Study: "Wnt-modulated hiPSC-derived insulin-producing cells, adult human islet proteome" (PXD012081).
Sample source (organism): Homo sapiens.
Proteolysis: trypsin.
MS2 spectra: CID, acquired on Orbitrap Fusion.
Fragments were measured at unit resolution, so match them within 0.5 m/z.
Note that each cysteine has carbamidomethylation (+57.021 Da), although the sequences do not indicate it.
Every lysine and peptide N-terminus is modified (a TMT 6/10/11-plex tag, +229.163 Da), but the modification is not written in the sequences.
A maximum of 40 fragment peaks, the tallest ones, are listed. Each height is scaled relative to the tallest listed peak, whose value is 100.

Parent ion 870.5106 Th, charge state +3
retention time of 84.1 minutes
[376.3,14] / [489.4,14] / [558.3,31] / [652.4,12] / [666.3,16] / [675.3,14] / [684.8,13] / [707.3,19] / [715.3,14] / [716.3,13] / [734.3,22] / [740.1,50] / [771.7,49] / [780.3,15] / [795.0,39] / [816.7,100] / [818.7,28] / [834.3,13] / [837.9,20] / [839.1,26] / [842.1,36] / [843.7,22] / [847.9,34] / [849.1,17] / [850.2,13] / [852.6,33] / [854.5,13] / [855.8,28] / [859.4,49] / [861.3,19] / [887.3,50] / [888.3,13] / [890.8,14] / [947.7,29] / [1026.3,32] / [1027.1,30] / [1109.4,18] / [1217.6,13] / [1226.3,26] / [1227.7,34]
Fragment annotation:
376.3	y1 +K
489.4	y2 +I
715.3	y4 +PE
859.4	y6 +GS
666.3	y8 2+ +KN[+0.9840]
771.7	y10 2+ +PI
652.4	y14 3+
684.8	y15 3+ +P
558.3	b4
818.7	b12 2+
734.3	b6-H2O
Sequence: GIGTPPNTTPIKN[+0.9840]GSPEIK
Confidence: 0.80